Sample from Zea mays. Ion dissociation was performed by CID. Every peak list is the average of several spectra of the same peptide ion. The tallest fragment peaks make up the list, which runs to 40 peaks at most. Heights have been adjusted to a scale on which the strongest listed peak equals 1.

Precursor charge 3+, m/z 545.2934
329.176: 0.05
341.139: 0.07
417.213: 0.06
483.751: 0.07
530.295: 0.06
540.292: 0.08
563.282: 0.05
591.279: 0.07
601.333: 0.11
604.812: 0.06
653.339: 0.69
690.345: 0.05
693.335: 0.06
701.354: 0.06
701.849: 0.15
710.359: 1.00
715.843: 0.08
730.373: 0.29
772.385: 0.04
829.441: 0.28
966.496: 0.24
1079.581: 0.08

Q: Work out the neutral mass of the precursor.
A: From (m/z − 1.00728) × 3 we get 1632.858 Da.

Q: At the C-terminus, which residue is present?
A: That is arginine (R).

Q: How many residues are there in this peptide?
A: 14 residues in total.

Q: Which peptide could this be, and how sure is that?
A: TINPELHVEALQNR - high

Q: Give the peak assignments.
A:
y3 +QNR 417.213
y4 +L 530.295
y5 +A 601.333
y6 +E 730.373
y7 +V 829.441
y8 +H 966.496
y8++ 483.751
y9 +L 1079.581
y9++ 540.292
y10++ +E 604.812
y11++ +P 653.339
y12++ +N 710.359
b3 +TIN 329.176
y12-H2O++ 701.354
y12-NH3++ 701.849
internal-NPE 341.139

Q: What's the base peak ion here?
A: The peak at m/z 710.359 comes from y12++, that is, the last 12 residues (NPELHVEALQNR), charge 2+.

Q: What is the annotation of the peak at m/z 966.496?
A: m/z 966.496 is due to y8, that is, the last 8 residues (HVEALQNR), charge 1+.